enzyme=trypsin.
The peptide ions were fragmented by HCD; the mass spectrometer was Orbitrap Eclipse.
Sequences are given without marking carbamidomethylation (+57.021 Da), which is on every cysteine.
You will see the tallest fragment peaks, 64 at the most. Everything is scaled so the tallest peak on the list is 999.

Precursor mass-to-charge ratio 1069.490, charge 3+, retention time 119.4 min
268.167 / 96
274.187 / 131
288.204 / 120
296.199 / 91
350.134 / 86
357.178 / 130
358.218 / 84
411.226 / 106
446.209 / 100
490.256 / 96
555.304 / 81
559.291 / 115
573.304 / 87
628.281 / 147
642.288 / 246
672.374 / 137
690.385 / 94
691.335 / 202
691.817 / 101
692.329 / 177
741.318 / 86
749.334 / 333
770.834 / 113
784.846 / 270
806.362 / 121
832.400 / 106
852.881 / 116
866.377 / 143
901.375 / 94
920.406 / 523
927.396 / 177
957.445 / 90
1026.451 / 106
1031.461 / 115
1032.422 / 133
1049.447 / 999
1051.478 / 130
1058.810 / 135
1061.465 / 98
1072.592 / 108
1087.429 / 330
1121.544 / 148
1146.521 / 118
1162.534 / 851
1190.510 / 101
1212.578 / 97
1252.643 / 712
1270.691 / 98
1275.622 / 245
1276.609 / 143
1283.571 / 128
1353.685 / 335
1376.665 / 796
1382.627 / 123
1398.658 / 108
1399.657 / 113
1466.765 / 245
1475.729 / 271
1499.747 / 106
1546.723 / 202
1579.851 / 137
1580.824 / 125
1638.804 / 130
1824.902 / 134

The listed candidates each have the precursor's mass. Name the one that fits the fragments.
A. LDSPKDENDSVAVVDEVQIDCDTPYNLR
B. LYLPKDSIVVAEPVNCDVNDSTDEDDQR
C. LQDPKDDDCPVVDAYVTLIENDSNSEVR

C fits best. Per candidate, the matched b and y ions number 1 for A, 1 for B and 21 for C.

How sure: near certain, 99%
What each peak is: 274.19 y2, 296.20 PVV internal, 350.13 DAY internal, 357.18 b3, 411.23 PVVD internal, 490.26 y4, 642.29 b11^2, 691.34 y6, 691.82 b12^2, 749.33 b13^2, 784.85 b14^2, 806.36 y7, 866.38 b15^2, 920.41 y8, 927.40 b8, 957.45 b17-H2O^2, 1032.42 y9-NH3, 1049.45 y9, 1087.43 b9, 1162.53 y10, 1275.62 y11, 1283.57 b11, 1376.67 y12, 1382.63 b12, 1475.73 y13, 1638.80 y14